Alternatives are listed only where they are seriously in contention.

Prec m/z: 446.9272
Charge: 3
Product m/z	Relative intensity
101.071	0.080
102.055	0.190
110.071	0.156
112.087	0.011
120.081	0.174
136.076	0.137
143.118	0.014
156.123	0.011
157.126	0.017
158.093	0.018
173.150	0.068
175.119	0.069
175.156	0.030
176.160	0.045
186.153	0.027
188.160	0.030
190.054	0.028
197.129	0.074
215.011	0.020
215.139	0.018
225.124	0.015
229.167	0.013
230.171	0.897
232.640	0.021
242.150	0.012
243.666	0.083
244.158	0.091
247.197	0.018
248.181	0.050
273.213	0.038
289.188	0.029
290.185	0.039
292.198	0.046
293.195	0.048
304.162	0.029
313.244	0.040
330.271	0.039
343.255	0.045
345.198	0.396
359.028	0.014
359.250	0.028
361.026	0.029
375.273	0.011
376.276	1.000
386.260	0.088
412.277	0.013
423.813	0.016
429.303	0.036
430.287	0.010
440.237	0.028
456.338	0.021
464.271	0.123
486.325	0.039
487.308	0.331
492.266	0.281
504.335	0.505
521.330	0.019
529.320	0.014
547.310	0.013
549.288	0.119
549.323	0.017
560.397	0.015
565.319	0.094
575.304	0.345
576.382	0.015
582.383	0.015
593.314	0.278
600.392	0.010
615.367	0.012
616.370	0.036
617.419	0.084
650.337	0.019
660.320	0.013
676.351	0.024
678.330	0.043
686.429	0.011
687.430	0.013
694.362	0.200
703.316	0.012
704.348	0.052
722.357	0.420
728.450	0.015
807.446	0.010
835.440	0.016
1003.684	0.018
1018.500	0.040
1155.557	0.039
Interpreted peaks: 376.276 [y1]; 504.335 [y2]; 617.419 [y3]; 345.198 [b1]; 492.266 [b2]; 593.314 [b3]; 722.357 [b4]; 835.440 [b5]; 359.250 [y1-NH3]; 486.325 [y2-H2O]; 487.308 [y2-NH3]; 244.158 [y2-NH3++]; 600.392 [y3-NH3]; 728.450 [y4-H2O]; 575.304 [b3-H2O]; 704.348 [b4-H2O]; 464.271 [a2]; 565.319 [a3]; 694.362 [a4]; 807.446 [a5]; 242.150 [LQ internal]; 101.071 [immonium Q]; 102.055 [immonium E]; 120.081 [immonium F]; 230.171 [cleaved tag]
Peptide call: (tmt)-DFTELQK(tmt) [secure, 99%]
Formula: C55[13C]8H101N11[15N]2O18
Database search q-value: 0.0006
From protein: Microtubule-actin cross-linking factor 1, isoforms 1/2/3/4/5 (MACF1, Q9UPN3)
Taxon: Homo sapiens
Residues whose order the peaks leave open: none

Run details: The sample material stems from Homo sapiens. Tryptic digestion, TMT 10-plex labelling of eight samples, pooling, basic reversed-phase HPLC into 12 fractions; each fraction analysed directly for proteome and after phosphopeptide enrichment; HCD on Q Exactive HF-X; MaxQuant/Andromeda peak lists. Sample details: strain: iPSC line with NKX2-1 GFP and SFTPC tdTomato reporters; material: iPSC-derived alveolar epithelial type 2 cells; genotype: doxycycline-inducible KRAS G12D in AAVS1; extract: whole proteome; tmt mix: doxycycline vs vehicle. Proteins were proteolysed with trypsin. Instrument | Q Exactive HF-X. Charge deconvolution was applied to those fragments whose charge was readable.